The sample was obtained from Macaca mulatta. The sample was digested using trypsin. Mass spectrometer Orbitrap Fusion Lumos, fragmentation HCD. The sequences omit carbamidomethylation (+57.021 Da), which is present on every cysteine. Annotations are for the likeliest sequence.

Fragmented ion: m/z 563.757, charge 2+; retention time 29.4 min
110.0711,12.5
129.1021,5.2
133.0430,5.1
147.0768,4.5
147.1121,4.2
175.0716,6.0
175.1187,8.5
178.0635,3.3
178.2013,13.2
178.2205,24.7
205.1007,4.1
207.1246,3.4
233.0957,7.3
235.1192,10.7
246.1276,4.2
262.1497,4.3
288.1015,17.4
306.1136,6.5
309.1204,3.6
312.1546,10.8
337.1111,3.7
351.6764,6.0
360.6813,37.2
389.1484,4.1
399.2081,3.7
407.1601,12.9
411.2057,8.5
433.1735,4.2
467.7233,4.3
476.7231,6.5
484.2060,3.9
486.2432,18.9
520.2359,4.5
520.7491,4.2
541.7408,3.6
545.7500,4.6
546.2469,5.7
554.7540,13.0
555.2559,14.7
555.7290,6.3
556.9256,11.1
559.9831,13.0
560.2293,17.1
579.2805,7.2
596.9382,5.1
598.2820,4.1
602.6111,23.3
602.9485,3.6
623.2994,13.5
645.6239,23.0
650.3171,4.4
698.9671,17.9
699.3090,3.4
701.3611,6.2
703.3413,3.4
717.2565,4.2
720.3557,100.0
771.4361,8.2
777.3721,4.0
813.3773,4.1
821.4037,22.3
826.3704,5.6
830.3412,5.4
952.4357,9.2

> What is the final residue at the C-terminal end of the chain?
Arginine, i.e. R.

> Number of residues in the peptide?
Its length is 10 residues.

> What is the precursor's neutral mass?
First m/z − 1.00728, then × 2: 1125.499 Da.

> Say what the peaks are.
| m/z | ion |
|---|---|
| 720.3557 | y6 |
| 360.6813 | y6++ |
| 821.4037 | y7 |
| 486.2432 | y4 |
| 288.1015 | b3-H2O |
| 555.2559 | parent-H2O++ M+1 |
| 623.2994 | y5 |
| 554.7540 | parent-H2O++ |
| 407.1601 | b4 |
| 110.0711 | immonium H |
| 312.1546 | y5++ |
| 235.1192 | internal PH |
| 952.4357 | y8 |
| 175.1187 | y1 |
| 411.2057 | y7++ |
| 233.0957 | internal MT |
| 476.7231 | y8++ |
| 306.1136 | b3 |
| 175.0716 | b2 |
| 351.6764 | y6-H2O++ |
| 546.2469 | internal PHSHS |
| 520.2359 | y9++ |
| 147.0768 | a2 |
| 262.1497 | y2 |
| 467.7233 | y8-H2O++ |
| 389.1484 | b4-H2O |
| 205.1007 | internal MT-CO |
| 399.2081 | y3 |
| 207.1246 | internal PH-CO |

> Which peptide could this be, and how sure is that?
SSMTPHSHSR (99%)

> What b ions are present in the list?
b2, b3 and b4.

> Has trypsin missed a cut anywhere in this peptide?
None were missed.